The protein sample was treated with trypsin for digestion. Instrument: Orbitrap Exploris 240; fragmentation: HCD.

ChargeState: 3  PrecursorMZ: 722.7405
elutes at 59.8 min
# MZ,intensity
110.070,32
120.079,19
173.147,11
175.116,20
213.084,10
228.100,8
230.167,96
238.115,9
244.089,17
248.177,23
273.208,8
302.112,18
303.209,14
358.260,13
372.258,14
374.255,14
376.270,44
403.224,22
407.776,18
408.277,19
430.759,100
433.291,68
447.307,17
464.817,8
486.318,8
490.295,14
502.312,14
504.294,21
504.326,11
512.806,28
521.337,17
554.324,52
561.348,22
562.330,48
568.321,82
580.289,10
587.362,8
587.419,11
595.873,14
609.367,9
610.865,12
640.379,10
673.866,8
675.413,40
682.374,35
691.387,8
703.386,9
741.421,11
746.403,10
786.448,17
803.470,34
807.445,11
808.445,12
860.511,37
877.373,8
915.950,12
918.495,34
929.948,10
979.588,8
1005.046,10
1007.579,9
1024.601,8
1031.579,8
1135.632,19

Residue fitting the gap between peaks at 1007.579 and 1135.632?
Difference 128.053, in line with glutamine (Q) (residue mass 128.059).

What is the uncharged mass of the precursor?
2165.200 Da, i.e. (m/z − 1.00728) × 3.

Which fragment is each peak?
376.270 = y1, 433.291 = y2, 562.330 = y3, 675.413 = y4, 803.470 = y5, 918.495 = y6, 1031.579 = y7, 587.419 = b1, 860.511 = b4, 430.759 = b4(2+), 1007.579 = b5, 504.294 = b5(2+), 1135.632 = b6, 568.321 = b6(2+), 682.374 = b8(2+), 746.403 = b9(2+), 358.260 = y1-H2O, 786.448 = y5-NH3, 673.866 = b8-NH3(2+), 979.588 = a5, 244.089 = N(deam)Q internal, 120.079 = immonium F, 230.167 = whole tag

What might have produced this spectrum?
(tmt)-K(tmt)GTDFQLN(deam)QLEGK(tmt) (99%)

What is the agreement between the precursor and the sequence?
theoretical_mz=722.7506; error=-14.0 ppm.

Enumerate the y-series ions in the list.
y1, y2, y3, y4, y5, y6 and y7.

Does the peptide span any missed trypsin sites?
No cut occurred after K1, so the count is 1.

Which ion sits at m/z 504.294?
The peak at m/z 504.294 is b5(2+): the first 5 residues (KGTDF), charge 2+.